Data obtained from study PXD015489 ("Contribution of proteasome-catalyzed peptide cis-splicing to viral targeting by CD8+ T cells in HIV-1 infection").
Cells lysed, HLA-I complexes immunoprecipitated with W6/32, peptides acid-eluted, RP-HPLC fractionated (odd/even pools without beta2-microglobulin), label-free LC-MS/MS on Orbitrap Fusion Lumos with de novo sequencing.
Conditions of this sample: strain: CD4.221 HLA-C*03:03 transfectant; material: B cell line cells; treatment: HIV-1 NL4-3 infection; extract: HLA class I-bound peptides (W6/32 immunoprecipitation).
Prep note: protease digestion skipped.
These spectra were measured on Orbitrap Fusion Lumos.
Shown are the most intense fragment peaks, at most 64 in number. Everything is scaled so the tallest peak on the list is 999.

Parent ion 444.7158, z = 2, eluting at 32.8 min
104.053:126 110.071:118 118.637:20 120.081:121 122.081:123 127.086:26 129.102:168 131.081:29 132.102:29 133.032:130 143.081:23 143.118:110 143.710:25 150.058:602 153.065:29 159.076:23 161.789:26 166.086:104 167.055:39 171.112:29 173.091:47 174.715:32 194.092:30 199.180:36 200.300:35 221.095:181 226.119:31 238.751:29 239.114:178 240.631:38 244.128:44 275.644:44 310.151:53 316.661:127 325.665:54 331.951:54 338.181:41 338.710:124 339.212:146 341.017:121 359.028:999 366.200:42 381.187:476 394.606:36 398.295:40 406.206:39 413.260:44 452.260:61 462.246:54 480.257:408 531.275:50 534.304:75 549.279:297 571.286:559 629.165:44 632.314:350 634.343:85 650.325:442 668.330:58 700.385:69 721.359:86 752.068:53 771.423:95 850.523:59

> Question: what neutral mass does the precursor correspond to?
887.417 Da, calculated as (m/z − 1.00728) × 2.

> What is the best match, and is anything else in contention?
{"HTAAVSTAM": 0.99}

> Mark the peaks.
150.06 y1
221.10 y2
239.11 b2
310.15 b3
381.19 b4
480.26 b5
240.63 b5²⁺
668.33 b7
462.25 b5-H2O
549.28 b6-H2O
325.67 b7-H2O²⁺
721.36 b8-H2O
452.26 a5
143.08 internal AA
143.12 internal AV-CO
171.11 internal AV
173.09 internal TA
226.12 internal TAA-H2O
244.13 internal TAA
104.05 M immonium
110.07 H immonium

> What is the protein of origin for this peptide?
Adenine DNA glycosylase (MUTYH, Q9UIF7), residues 479 to 487.

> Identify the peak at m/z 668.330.
The peak at m/z 668.330 belongs to b7, i.e. the first 7 residues (HTAAVST), charge 1+.